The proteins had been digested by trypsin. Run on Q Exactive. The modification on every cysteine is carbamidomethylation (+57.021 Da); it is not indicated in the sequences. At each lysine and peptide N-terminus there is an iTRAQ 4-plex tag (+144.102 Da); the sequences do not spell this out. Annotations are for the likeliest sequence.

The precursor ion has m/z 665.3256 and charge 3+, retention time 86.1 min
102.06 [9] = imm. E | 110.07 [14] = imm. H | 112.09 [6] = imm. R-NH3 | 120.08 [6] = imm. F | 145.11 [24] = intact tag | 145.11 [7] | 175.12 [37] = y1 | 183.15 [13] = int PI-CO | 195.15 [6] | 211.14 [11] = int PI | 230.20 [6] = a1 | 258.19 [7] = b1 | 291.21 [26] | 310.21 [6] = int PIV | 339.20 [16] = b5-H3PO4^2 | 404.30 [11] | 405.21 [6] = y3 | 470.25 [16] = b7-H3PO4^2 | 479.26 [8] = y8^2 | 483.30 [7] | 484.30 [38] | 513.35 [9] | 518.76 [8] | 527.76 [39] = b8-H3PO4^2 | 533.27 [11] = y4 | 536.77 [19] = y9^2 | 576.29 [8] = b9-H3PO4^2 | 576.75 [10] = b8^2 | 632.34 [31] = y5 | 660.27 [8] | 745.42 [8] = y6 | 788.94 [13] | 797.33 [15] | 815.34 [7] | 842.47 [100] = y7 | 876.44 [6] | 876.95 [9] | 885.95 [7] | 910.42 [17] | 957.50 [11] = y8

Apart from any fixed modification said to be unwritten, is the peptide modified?
Yes; phosphorylation on S5.

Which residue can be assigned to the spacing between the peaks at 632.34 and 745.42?
The distance between the peaks is 113.08, which fits the residue mass of leucine or isoleucine (L/I), 113.08.

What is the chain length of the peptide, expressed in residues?
Length: 15 residues.

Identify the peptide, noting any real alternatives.
#1 LHGRS[+79.9663]FDDPIVQTER (confident)

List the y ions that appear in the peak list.
y1, y3, y4, y5, y6, y7, y8 and y9.

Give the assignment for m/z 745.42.
The peak at m/z 745.42 is the ion y6, which here means the last 6 residues (IVQTER), charge 1+.

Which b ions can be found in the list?
b1 and b8.

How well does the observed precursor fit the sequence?
From the calculated m/z, 665.3253, an error of +0.5 ppm follows.